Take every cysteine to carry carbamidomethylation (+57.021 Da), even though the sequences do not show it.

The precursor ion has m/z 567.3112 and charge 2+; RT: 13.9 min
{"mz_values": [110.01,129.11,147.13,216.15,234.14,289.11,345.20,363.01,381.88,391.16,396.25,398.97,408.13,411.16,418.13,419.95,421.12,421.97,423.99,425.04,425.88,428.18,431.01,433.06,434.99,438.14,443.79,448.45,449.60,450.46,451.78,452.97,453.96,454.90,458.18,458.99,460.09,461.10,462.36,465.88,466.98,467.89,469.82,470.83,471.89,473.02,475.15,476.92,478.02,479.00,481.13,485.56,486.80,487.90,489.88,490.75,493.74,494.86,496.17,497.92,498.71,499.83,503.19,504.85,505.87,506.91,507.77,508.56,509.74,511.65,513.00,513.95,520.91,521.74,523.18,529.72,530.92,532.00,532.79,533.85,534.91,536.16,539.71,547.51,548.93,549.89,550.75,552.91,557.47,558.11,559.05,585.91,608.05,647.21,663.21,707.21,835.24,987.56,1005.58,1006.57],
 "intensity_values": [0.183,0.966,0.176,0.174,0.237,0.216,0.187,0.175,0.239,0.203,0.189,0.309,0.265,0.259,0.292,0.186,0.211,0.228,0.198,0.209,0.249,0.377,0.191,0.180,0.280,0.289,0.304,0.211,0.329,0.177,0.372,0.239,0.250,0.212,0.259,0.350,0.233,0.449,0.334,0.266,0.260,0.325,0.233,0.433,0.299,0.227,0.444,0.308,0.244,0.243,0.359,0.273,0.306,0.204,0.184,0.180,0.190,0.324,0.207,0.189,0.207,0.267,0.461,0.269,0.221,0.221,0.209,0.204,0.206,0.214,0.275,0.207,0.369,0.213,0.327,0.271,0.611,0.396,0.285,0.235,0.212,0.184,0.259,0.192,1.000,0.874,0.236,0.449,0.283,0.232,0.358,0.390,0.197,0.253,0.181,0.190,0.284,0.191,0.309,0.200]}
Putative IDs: {"KGLEGTGKESK": "99%"}
PTMs: none
Elemental formula: C47H84N14O18
Theoretical neutral mass: 1132.6088 Da
Precursor error: -0.8 ppm
Explained intensity: 13%
Bond coverage: 6 of 10
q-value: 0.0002
From protein: Cholesin (Chlsn, Q9CXL3)
Residues: 7-17
Taxon: Mus musculus
Precursor neutral mass: 1132.608 Da
Residues whose order the peaks leave open: G2-L3, G5-K8
Identified fragments: y(1)-H2O = 129.11 | y(1) = 147.13 | y(2) = 234.14 | y(3) = 363.01 | b(4)-NH3 = 411.16 | b(4) = 428.18 | y(10)²⁺ = 503.19 | y(8) = 835.24 | b(10) = 987.56 | y(10) = 1005.58 | y(10) M+1 = 1006.57

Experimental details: Organism: Mus musculus. Protease: trypsin. Low-resolution MS/MS; allow 0.5 m/z on fragment masses.